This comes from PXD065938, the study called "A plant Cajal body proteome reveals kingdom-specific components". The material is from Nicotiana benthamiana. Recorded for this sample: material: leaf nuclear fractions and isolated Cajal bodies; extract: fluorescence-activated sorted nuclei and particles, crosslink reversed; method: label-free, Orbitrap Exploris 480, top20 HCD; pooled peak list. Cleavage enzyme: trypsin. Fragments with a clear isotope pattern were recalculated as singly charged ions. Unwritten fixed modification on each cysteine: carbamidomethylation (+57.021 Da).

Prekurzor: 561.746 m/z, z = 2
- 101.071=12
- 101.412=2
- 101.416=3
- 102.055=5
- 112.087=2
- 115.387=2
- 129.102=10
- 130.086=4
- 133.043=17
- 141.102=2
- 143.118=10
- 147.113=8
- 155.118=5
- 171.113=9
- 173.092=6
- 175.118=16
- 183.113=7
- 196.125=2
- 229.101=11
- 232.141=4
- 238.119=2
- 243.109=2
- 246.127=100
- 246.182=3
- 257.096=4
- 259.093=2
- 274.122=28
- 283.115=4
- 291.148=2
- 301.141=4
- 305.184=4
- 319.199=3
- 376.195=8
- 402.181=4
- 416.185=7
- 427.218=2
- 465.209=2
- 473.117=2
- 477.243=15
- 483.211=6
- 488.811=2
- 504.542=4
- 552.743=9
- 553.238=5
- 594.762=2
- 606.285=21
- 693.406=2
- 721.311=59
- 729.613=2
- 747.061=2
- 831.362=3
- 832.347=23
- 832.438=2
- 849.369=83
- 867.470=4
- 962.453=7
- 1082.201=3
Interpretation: CLQDETSNR (confidence 0.99)
Modified residues: only the fixed ones
Molecular formula: C42H71N15O19S
Calculated monoisotopic mass: 1121.4771 Da
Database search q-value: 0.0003
Observed mass: 1121.477 Da
Order not fixed by the main ion series: S7-N8
Fragment assignments:
* 101.071 = Imm-Q
* 102.055 = Imm-E
* 112.087 = Imm-R-NH3
* 133.043 = a1
* 175.118 = y1
* 246.127 = a2
* 274.122 = b2
* 376.195 = y3
* 402.181 = b3
* 416.185 = y7-H2O++
* 477.243 = y4
* 552.743 = p-H2O++
* 553.238 = p-NH3++
* 606.285 = y5
* 721.311 = y6
* 831.362 = y7-H2O
* 832.347 = y7-NH3
* 849.369 = y7
* 962.453 = y8